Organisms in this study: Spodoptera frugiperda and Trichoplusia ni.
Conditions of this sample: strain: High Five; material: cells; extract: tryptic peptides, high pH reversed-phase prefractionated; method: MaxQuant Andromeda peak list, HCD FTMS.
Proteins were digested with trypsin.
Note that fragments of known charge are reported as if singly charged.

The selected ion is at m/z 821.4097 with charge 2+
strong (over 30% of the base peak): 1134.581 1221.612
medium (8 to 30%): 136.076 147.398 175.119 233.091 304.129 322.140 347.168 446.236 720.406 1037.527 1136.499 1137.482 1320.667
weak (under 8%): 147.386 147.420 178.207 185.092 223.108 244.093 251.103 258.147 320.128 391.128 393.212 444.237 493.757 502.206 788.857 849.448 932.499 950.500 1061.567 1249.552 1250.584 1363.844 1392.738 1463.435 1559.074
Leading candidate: YSAVSPSTEGEVIFR
Est. probability: 99%
Modified residues: none
Chemical formula: C73H112N18O25
Calculated monoisotopic mass: 1640.8046 Da
Precursor mass error: +0.1 ppm
Share of listed intensity explained: 67%
Source protein: Laminin subunit beta-2 (LOC113508286, A0A7E5X3R8)
Neutral mass: 1640.805 Da
Order not fixed by the main ion series: Y1-S2, G10-F14
Fragment matches: 136.076 = imm Y; 175.119 = y_1+; 185.092 = int SP; 223.108 = a_2+; 233.091 = b_2-H2O+; 251.103 = b_2+; 258.147 = int SAV; 304.129 = b_3-H2O+; 322.140 = b_3+; 720.406 = y_6+; 849.448 = y_7+; 950.500 = y_8+; 1037.527 = y_9+; 1134.581 = y_10+; 1221.612 = y_11+